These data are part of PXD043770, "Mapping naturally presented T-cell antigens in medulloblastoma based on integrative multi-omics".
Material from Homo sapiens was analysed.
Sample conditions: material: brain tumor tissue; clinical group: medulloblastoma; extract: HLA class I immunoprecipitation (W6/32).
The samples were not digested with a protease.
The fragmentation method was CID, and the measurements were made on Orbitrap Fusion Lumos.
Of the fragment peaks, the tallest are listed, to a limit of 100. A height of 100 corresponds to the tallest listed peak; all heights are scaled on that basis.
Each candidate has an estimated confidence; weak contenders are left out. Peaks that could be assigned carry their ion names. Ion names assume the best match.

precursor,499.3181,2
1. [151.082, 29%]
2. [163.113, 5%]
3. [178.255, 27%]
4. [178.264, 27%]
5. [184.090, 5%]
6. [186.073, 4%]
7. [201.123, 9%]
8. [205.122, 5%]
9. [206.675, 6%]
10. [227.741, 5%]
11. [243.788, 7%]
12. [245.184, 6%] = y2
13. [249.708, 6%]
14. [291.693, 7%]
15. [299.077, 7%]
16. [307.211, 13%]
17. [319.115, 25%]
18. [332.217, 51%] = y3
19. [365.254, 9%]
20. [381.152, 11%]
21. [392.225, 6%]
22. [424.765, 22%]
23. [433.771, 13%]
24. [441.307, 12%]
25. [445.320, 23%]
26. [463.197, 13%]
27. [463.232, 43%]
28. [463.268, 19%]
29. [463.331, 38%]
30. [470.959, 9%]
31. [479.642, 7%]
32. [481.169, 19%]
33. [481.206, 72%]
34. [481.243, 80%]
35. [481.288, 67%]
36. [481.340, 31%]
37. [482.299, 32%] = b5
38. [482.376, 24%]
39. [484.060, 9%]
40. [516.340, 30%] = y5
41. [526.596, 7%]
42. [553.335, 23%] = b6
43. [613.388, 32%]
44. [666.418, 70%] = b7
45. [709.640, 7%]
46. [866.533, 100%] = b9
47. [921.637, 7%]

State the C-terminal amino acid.
Leucine or isoleucine, written L/I.

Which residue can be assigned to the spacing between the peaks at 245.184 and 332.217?
The residue mass of serine (S) is 87.032, which matches the gap of 87.033.

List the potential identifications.
LPSALALSLL
Confidence: confident, 98%
Not ruled out: none found

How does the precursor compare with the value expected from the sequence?
theoretical_mz=499.3182; error=-0.3 ppm.

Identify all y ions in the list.
y2, y3 and y5.

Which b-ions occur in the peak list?
b5, b6, b7 and b9.

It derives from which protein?
Neuroplastin (NPTN, Q9Y639), residues 6 to 15.